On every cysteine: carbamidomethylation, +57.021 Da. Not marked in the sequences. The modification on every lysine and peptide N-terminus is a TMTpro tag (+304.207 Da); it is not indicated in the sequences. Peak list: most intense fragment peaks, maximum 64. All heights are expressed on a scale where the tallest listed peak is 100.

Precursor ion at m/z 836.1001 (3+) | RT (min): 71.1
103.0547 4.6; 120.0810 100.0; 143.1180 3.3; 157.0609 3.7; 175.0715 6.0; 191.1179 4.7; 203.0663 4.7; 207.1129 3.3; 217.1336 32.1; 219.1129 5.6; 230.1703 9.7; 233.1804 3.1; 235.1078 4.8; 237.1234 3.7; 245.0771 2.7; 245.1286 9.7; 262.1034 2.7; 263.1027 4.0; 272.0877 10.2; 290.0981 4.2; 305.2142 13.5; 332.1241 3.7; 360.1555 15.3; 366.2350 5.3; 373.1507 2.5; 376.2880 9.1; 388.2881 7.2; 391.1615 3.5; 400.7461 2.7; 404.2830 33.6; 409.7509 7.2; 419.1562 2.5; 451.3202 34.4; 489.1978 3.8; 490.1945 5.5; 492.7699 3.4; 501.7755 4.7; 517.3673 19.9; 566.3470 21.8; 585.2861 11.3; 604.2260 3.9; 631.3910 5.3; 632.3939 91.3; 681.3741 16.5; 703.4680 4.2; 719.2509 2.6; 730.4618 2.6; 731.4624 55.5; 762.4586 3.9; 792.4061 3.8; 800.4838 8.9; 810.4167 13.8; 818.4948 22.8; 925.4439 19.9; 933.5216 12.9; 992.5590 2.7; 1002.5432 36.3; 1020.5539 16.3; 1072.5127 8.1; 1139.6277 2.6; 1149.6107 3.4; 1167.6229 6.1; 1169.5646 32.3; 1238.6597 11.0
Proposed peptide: VLDVSN[Deamidated]SFAVPFDEDDK, probability 0.99
Modified residues: deamidation on N6; Chemical formula: C100[13C]14H174N20[15N]4O38; Calculated mass: 2505.2772 Da; Precursor mass error: +0.5 ppm; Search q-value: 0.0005; Precursor neutral mass: 2505.278 Da
Fragment annotation:
103.0547 4.6 unassigned; 120.0810 100.0 immonium F; 143.1180 3.3 unassigned; 157.0609 3.7 unassigned; 175.0715 6.0 int. SN[Deamidated]-CO; 191.1179 4.7 int. FA-CO; 203.0663 4.7 int. SN[Deamidated]; 207.1129 3.3 int. SF-CO; 217.1336 32.1 int. PF-CO; 219.1129 5.6 int. FA; 230.1703 9.7 unassigned; 233.1804 3.1 unassigned; 235.1078 4.8 int. SF; 237.1234 3.7 unassigned; 245.0771 2.7 int. DE; 245.1286 9.7 int. PF; 262.1034 2.7 unassigned; 263.1027 4.0 int. FD; 272.0877 10.2 int. SN[Deamidated]S-H2O; 290.0981 4.2 int. SN[Deamidated]S; 305.2142 13.5 whole tag; 332.1241 3.7 unassigned; 360.1555 15.3 int. PFD; 366.2350 5.3 unassigned; 373.1507 2.5 unassigned; 376.2880 9.1 a_1; 388.2881 7.2 unassigned; 391.1615 3.5 unassigned; 400.7461 2.7 unassigned; 404.2830 33.6 b_1; 409.7509 7.2 unassigned; 419.1562 2.5 unassigned; 451.3202 34.4 y_1; 489.1978 3.8 int. PFDE; 490.1945 5.5 unassigned; 492.7699 3.4 unassigned; 501.7755 4.7 unassigned; 517.3673 19.9 b_2; 566.3470 21.8 y_2; 585.2861 11.3 y_7 2+; 604.2260 3.9 int. PFDED; 631.3910 5.3 unassigned; 632.3939 91.3 b_3; 681.3741 16.5 y_3; 703.4680 4.2 a_4; 719.2509 2.6 int. PFDEDD; 730.4618 2.6 unassigned; 731.4624 55.5 b_4; 762.4586 3.9 unassigned; 792.4061 3.8 y_4-H2O; 800.4838 8.9 b_5-H2O; 810.4167 13.8 y_4; 818.4948 22.8 b_5; 925.4439 19.9 y_5; 933.5216 12.9 b_6; 992.5590 2.7 a_7; 1002.5432 36.3 b_7-H2O; 1020.5539 16.3 b_7; 1072.5127 8.1 y_6; 1139.6277 2.6 a_8; 1149.6107 3.4 b_8-H2O; 1167.6229 6.1 b_8; 1169.5646 32.3 y_7; 1238.6597 11.0 b_9

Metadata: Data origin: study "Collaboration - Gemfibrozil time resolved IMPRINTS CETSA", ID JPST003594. Organism: Homo sapiens. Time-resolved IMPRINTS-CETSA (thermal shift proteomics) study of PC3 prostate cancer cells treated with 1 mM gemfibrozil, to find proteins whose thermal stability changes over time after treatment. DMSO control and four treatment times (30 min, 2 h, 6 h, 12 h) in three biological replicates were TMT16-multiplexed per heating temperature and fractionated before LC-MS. PC3 cells treated with gemfibrozil or DMSO, heat-challenged at several temperatures, soluble proteins digested, TMT16 labelled and pooled per temperature, fractionated offline, analysed on a Q Exactive. Proteolytic enzyme: trypsin. Instrument: Q Exactive, HCD.